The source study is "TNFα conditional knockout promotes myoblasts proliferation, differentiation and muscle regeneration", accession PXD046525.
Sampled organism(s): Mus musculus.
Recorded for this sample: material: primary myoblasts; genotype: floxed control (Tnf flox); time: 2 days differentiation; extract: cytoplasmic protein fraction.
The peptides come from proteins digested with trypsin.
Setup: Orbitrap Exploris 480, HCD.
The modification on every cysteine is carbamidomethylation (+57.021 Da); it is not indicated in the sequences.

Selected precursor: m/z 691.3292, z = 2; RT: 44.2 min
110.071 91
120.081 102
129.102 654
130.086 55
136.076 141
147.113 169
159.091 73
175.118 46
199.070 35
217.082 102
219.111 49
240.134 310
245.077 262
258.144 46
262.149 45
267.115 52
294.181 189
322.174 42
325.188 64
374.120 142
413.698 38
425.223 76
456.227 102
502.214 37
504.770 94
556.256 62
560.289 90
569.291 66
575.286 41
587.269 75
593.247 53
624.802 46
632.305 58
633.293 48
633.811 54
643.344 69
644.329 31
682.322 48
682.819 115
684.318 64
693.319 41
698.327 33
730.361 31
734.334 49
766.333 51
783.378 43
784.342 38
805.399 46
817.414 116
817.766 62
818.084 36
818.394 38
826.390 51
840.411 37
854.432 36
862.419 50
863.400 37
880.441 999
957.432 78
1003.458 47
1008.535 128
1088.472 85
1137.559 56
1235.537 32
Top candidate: N[+0.9840]EEKPVQMMFK
Match confidence: 99%
Theoretical neutral mass: 1380.6418 Da
Precursor error: +1.5 ppm
Intensity explained: 76%
Backbone bonds with an ion: 10 of 10
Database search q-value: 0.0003
Measured neutral mass: 1380.644 Da
Explained peaks:
147.113 → y1
294.181 → y2
425.223 → y3
556.256 → y4
684.318 → y5
783.378 → y6
880.441 → y7
1008.535 → y8
504.770 → y8(2+)
1137.559 → y9
569.291 → y9(2+)
633.811 → y10(2+)
245.077 → b2
374.120 → b3
502.214 → b4
698.327 → b6
826.390 → b7
413.698 → b7(2+)
957.432 → b8
1088.472 → b9
1235.537 → b10
129.102 → y1-H2O
130.086 → y1-NH3
863.400 → y7-NH3
560.289 → y9-H2O(2+)
624.802 → y10-H2O(2+)
217.082 → a2
682.322 → p-H2O(2+)
682.819 → p-NH3(2+)
240.134 → EK-H2O internal
258.144 → EK internal
325.188 → PVQ internal
456.227 → PVQM internal
587.269 → PVQMM internal
734.334 → PVQMMF internal
120.081 → immonium F